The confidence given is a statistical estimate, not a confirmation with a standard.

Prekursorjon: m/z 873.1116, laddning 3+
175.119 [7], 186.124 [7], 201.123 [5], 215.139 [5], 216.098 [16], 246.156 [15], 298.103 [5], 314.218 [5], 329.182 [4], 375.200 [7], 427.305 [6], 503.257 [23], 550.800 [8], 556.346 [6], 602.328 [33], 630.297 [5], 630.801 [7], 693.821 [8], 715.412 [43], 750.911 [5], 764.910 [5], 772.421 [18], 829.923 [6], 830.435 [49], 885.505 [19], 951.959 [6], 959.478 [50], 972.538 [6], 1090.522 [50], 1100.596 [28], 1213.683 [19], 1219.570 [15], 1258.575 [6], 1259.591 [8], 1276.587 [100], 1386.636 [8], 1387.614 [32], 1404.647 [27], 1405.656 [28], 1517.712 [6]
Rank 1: [Carbamidomethyl]-KKLETDISQIQGEMEDIVQEAR (0.90)
Mods: carbamidomethylation on the N-terminus; Calculated mass: 2616.3065 Da; Mass error: +2.5 ppm; Cleavages seen: 20 of 21; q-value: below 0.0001; Precursor neutral mass: 2616.313 Da
Interpreted peaks: 175.12 = y1; 186.12 = b1; 201.12 = internal IS; 216.10 = internal SQ; 246.16 = y2; 314.22 = b2; 329.18 = internal ISQ; 375.20 = y3; 427.31 = b3; 503.26 = y4; 550.80 = b9^2+; 556.35 = b4; 602.33 = y5; 693.82 = y12-H2O^2+; 715.41 = y6; 772.42 = b6; 829.92 = b14^2+; 830.44 = y7; 885.51 = b7; 951.96 = b16^2+; 959.48 = y8; 972.54 = b8; 1090.52 = y9; 1100.60 = b9; 1213.68 = b10; 1219.57 = y10; 1258.58 = y11-H2O; 1276.59 = y11; 1386.64 = y12-H2O; 1387.61 = y12-NH3; 1404.65 = y12; 1405.66 = y12 iso1; 1517.71 = y13

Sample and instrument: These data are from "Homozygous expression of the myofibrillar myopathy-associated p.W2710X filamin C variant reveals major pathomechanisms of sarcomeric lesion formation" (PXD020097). Sample: Mus musculus. Experimental condition: material: soleus muscle fiber sarcoplasm, laser-microdissected; extract: tryptic digest. The protease used was trypsin. Recorded on Q Exactive.